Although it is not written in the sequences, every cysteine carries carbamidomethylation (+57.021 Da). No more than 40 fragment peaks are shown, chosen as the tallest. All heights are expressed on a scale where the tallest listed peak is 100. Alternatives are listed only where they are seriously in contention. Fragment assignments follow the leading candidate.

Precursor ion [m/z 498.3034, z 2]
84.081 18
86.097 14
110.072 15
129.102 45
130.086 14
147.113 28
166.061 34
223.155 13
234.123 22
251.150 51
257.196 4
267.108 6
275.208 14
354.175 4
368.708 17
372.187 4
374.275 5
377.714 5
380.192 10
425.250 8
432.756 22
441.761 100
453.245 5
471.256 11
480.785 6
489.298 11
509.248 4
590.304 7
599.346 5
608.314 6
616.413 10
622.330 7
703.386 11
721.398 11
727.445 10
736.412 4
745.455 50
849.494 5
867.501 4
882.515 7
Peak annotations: 441.76 -> y7 2+; 251.15 -> b2; 745.46 -> y6; 129.10 -> y1-H2O; 147.11 -> y1; 432.76 -> y7-H2O 2+; 84.08 -> imm(K-NH3); 110.07 -> imm(H); 130.09 -> y1-NH3; 275.21 -> y2; 86.10 -> imm(L/I); 223.16 -> a2; 489.30 -> prec-H2O 2+; 721.40 -> b6; 471.26 -> internal ENKV; 703.39 -> b6-H2O; 380.19 -> b3; 727.45 -> y6-H2O; 616.41 -> y5; 425.25 -> b7 2+; 882.52 -> y7; 622.33 -> b5; 267.11 -> internal HE; 849.49 -> b7; 374.28 -> y3; 257.20 -> y2-H2O; 372.19 -> internal ENK; 354.18 -> internal ENK-H2O; 509.25 -> internal HENK
Proposed sequence: IHENKVKK, probability 0.99
Modifications: none | Monoisotopic mass: 994.5924 Da | Error: -0.1 ppm | Bonds covered: 6 of 7 | Source protein: Asporin (ASPN, Q9BXN1) | Location: 178-185 | Organism: Homo sapiens | Neutral mass: 994.592 Da | Residues the ladder does not order: N4-K5

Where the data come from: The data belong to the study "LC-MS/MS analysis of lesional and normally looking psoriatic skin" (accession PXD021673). organism=Homo sapiens. Conditions of this sample: material: healthy skin; clinical group: healthy volunteer. Protein digestion was performed with trypsin. Fragmentation by HCD; spectra measured on Q Exactive.